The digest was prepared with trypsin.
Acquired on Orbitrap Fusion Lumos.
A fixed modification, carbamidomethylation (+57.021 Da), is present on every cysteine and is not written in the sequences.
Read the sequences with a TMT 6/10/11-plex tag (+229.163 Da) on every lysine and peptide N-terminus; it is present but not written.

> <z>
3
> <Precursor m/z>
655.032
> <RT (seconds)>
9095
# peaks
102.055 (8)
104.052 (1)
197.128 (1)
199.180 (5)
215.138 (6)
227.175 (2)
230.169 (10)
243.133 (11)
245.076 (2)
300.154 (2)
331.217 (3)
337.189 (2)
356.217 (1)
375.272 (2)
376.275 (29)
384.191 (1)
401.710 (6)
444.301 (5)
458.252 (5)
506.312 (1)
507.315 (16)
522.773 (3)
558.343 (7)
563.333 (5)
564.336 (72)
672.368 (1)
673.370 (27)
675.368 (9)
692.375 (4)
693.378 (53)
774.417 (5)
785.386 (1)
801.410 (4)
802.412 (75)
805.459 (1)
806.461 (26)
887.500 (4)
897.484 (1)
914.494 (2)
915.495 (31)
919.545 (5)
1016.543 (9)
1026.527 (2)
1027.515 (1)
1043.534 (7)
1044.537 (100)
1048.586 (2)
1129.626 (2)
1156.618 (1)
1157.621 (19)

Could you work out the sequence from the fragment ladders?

Neutral mass 1962.074 Da (precursor m/z 655.032, 3+).

y ions in order from the C-terminus, measured from water plus a proton (19.018):
y1 376.275: +357.257 = K(+229.16)
y2 507.315: +131.040 = M
y3 564.336: +57.021 = G
y4 693.378: +129.042 = E
y5 806.461: +113.083 = L/I
y6 919.545: +113.084 = L/I
y7 1048.586: +129.041 = E
From the end of the y ladder to the whole peptide (MH+): 914.50 = an unread stretch

Starting from a proton (1.007), the b series reads from the N-terminus:
b1 331.217: +330.210 = T with the terminal +229.16
b2 444.301: +113.084 = L/I
b3 558.343: +114.042 = N
b4 673.370: +115.027 = D
b5 802.412: +129.042 = E
b6 915.495: +113.083 = L/I
b7 1044.537: +129.042 = E
b8 1157.621: +113.084 = L/I

The peptide in the match is TLNDELEIIEGMK, at 1962.075 Da by calculation. Caveat: nothing in these steps tells L from I.

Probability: 0.99
Peak identities:
m/z 376.275: y1
m/z 507.315: y2
m/z 564.336: y3
m/z 693.378: y4
m/z 806.461: y5
m/z 919.545: y6
m/z 1048.586: y7
m/z 331.217: b1
m/z 444.301: b2
m/z 558.343: b3
m/z 673.370: b4
m/z 802.412: b5
m/z 915.495: b6
m/z 1044.537: b7
m/z 1157.621: b8
m/z 675.368: y4-H2O
m/z 785.386: b5-NH3
m/z 897.484: b6-H2O
m/z 1026.527: b7-H2O
m/z 1027.515: b7-NH3
m/z 774.417: a5
m/z 887.500: a6
m/z 1016.543: a7
m/z 1129.626: a8
m/z 199.180: internal II-CO
m/z 215.138: internal EL-CO
m/z 227.175: internal II
m/z 243.133: internal EL
m/z 245.076: internal DE
m/z 300.154: internal IEG
m/z 356.217: internal LEI
m/z 102.055: E immonium
m/z 104.052: M immonium
m/z 230.169: whole tag